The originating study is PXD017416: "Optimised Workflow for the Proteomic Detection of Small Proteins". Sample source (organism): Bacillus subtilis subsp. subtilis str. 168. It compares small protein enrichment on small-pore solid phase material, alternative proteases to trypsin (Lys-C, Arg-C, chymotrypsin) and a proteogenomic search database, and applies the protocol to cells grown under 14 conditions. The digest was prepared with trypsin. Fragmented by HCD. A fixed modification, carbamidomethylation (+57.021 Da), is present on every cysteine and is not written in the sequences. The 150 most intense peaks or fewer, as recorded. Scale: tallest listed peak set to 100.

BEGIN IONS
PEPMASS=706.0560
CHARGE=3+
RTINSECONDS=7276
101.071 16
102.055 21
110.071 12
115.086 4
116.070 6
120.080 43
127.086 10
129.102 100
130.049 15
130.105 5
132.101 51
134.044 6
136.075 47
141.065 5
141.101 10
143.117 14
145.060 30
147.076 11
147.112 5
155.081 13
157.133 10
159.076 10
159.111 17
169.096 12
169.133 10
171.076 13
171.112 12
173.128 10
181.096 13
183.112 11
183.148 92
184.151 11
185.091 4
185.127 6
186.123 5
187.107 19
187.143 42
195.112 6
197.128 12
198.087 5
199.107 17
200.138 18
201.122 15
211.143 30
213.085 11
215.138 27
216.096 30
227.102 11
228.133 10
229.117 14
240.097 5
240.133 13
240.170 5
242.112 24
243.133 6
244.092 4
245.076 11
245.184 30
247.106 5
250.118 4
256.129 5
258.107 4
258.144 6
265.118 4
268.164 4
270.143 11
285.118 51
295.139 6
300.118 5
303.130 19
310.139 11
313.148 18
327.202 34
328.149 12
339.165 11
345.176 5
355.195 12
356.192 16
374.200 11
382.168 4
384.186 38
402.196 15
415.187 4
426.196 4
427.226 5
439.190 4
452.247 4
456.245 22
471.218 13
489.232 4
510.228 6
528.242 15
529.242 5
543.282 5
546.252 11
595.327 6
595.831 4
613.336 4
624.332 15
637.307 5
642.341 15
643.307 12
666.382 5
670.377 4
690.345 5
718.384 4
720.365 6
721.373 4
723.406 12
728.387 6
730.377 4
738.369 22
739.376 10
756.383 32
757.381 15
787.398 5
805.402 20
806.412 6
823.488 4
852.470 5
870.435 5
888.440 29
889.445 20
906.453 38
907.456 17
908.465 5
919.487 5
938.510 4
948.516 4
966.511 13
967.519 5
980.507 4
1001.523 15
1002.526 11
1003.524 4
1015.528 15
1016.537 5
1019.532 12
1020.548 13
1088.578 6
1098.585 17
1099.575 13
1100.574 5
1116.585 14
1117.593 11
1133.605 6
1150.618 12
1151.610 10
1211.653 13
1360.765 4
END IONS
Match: SGASVSGPIPLPTEKSVYTIL
Certainty: secure
PTMs: none
Theoretical neutral mass: 2115.1463 Da
Precursor mass error: -0.1 ppm
Intensity explained: 33%
Bond coverage: 12 of 20
Taxon: Bacillus subtilis
Specificity: one end was not made by the enzyme
Order not fixed by the main ion series: S1-G2, P10-L11, P12-E14, K15-T19
Matched peaks: 132.101 is y_1; 245.184 is y_2; 823.488 is y_7; 1150.618 is y_10; 1360.765 is y_12; 145.060 is b_2; 216.096 is b_3; 303.130 is b_4; 402.196 is b_5; 489.232 is b_6; 546.252 is b_7; 643.307 is b_8; 756.383 is b_9; 966.511 is b_11; 1133.605 is y_10-NH3; 198.087 is b_3-H2O; 285.118 is b_4-H2O; 384.186 is b_5-H2O; 471.218 is b_6-H2O; 528.242 is b_7-H2O; 738.369 is b_9-H2O; 948.516 is b_11-H2O; 374.200 is a_5; 728.387 is a_9; 240.133 is ASV-H2O internal; 242.112 is SGP internal; 258.144 is ASV internal; 268.164 is GPI internal; 310.139 is PTE-H2O internal; 328.149 is PTE internal; 345.176 is EKS internal; 355.195 is SGPI internal; 456.245 is PTEK internal; 642.341 is PTEKSV internal; 666.382 is PLPTEK internal; 102.055 is immonium E; 136.075 is immonium Y; 529.242 is b_7-H2O isotope; 739.376 is b_9-H2O isotope; 757.381 is b_9 isotope; 967.519 is b_11 isotope